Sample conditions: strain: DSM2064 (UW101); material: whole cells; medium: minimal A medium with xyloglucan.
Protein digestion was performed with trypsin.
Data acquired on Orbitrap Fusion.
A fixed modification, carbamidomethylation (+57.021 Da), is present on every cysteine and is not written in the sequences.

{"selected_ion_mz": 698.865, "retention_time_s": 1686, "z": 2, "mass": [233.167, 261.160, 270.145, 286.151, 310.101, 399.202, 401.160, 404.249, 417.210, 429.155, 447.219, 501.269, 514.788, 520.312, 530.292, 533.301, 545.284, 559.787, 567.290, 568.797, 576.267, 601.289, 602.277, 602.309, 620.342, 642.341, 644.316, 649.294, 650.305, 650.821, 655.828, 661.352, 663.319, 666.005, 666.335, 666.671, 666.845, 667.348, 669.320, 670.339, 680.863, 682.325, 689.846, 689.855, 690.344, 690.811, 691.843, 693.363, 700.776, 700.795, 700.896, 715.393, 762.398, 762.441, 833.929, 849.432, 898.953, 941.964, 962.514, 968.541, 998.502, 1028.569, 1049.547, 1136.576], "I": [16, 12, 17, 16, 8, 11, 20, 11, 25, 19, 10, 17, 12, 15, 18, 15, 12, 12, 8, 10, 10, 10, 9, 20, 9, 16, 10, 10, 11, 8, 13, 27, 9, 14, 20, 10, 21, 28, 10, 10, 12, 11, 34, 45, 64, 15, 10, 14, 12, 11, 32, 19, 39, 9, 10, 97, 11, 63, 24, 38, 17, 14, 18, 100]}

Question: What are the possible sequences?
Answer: FISSLSTQELGSK
Match confidence: 0.99

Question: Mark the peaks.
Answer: 233.167 a2+, 261.160 b2+, 404.249 y4+, 417.210 b4-H2O+, 530.292 b5-H2O+, 559.787 y11-H2O++, 568.797 y11++, 661.352 y6+, 762.398 y7+, 849.432 y8+, 962.514 y9+, 1049.547 y10+, 1136.576 y11+

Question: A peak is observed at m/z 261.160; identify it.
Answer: The signal at m/z 261.160 is annotated b2+: the first 2 residues (FI), charge 1+.

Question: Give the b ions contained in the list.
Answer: b2.